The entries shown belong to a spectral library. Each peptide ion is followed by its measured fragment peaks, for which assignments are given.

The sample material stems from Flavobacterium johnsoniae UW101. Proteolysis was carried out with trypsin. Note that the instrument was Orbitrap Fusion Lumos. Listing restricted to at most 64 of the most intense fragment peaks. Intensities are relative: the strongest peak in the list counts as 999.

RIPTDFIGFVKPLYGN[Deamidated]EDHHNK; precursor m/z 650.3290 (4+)
177.101	59	int. GF-CO
183.148	120	int. IP-CO
205.096	84	int. GF
211.143	101	int. IP
219.148	29	?
228.133	28	?
228.169	87	int. VK
232.164	34	?
233.164	23	?
252.107	42	int. HN
253.092	33	int. DH
258.096	24	?
259.142	23	?
261.154	84	y2
270.191	89	b2
275.124	57	int. HH
304.164	46	int. GFV
318.179	64	int. FIG
398.212	116	y3
450.279	31	b4-H2O
468.289	29	b4
502.298	24	int. KPLY
511.331	38	?
535.270	143	y4
566.290	33	b5-NH3
583.316	999	b5
654.287	37	y11-NH3++
662.795	56	y11++
686.385	27	b12++
702.388	55	a6
718.333	26	y12-NH3++
726.843	26	y12++
727.342	39	y12++ iso1
730.383	551	b6
761.325	24	y6-H2O
779.338	75	y6
790.320	28	?
815.469	55	a7
843.466	47	b7
872.494	27	a8
878.922	34	?
894.362	61	y7
900.487	125	b8
927.378	42	?
942.478	40	?
951.384	103	y8
1019.446	23	?
1019.556	53	a9
1036.439	25	?
1047.553	85	b9
1064.437	39	?
1097.435	34	?
1114.447	126	y9
1118.625	96	a10
1146.621	82	b10
1163.654	34	?
1178.469	30	?
1179.484	36	?
1196.501	32	?
1227.532	36	y10
1275.713	27	?
1306.568	75	y11-H2O
1307.567	90	y11-NH3
1324.580	294	y11
Est. probability: 99%